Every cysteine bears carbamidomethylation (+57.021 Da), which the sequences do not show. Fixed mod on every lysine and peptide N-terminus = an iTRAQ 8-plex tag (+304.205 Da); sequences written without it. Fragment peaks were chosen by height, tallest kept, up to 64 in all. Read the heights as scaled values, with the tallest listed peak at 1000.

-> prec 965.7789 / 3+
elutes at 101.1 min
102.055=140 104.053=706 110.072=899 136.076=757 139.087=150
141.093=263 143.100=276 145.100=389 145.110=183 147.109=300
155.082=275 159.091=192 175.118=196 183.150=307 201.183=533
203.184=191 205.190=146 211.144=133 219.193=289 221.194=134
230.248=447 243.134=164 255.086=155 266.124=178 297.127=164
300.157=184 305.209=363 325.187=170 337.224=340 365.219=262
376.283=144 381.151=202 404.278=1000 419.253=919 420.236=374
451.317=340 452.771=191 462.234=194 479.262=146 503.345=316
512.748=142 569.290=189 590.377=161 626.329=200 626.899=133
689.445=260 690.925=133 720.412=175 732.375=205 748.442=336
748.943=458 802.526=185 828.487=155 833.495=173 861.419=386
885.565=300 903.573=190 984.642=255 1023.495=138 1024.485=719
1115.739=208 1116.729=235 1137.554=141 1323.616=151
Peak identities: 297.13 is y2+ +MF; 1023.50 is y9+; 419.25 is b1+ +N; 732.38 is b4+ +PTD; 861.42 is b5+ +E; 1024.49 is b6+ +Y; 1137.55 is b7+ +L; 1323.62 is b9+ +EG; 325.19 is internal PIN; 626.33 is internal PGPINF; 102.06 is immonium E; 104.05 is immonium M; 136.08 is immonium Y; 305.21 is cleaved tag
Top candidate: NPTDEYLEGMMSEAPGPINFTMF - 90%
Mods: only the fixed ones
Molecular formula: C121[13C]7H191N28[15N]O41S3
Calculated mass: 2894.3120 Da
Error: +1.0 ppm
Bond coverage: 8 of 22
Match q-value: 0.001
Protein match: Myosin regulatory light polypeptide 9 (MYL9, P24844)
Residues: 64-86
Neutral mass: 2894.315 Da
Peptide ends: one end was not made by the enzyme

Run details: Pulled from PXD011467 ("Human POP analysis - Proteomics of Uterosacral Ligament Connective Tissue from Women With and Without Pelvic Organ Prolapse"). Origin (species): Homo sapiens. Experimental condition: material: uterosacral ligament connective tissue. Digestion of the proteins employed trypsin. MS instrument: Q Exactive.